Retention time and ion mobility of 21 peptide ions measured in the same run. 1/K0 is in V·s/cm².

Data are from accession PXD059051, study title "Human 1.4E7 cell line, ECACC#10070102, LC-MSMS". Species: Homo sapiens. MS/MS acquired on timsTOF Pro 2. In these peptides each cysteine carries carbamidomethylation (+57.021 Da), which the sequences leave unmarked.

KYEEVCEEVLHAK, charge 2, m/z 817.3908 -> 1/K0 1.091, RT 16.1 min
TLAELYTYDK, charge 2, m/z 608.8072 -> 1/K0 0.921, RT 26.7 min
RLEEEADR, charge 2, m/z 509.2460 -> 1/K0 0.811, RT 5.0 min
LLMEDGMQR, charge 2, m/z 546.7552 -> 1/K0 0.852, RT 18.4 min
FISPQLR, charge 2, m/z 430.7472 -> 1/K0 0.755, RT 18.9 min
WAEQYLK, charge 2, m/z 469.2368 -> 1/K0 0.807, RT 19.8 min
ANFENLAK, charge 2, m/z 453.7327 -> 1/K0 0.782, RT 15.0 min
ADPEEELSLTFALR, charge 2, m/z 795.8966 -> 1/K0 1.040, RT 39.0 min
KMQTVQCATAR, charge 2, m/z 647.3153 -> 1/K0 0.926, RT 7.1 min
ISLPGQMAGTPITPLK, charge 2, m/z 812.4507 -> 1/K0 1.050, RT 33.1 min
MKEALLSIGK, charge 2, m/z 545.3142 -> 1/K0 0.868, RT 19.5 min
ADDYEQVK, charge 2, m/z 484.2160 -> 1/K0 0.811, RT 7.7 min
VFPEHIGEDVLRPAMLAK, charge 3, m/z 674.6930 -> 1/K0 0.950, RT 31.2 min
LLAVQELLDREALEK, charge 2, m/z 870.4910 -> 1/K0 1.142, RT 35.9 min
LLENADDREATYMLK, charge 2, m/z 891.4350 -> 1/K0 1.133, RT 22.6 min
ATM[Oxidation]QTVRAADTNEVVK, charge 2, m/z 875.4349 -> 1/K0 1.121, RT 14.0 min
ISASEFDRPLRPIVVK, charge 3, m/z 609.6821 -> 1/K0 0.935, RT 25.2 min
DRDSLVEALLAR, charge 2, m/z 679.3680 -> 1/K0 0.968, RT 35.8 min
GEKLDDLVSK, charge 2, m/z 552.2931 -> 1/K0 0.867, RT 14.2 min
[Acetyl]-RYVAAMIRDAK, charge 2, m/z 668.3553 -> 1/K0 0.978, RT 35.5 min
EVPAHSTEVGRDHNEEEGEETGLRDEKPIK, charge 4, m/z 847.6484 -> 1/K0 1.028, RT 9.8 min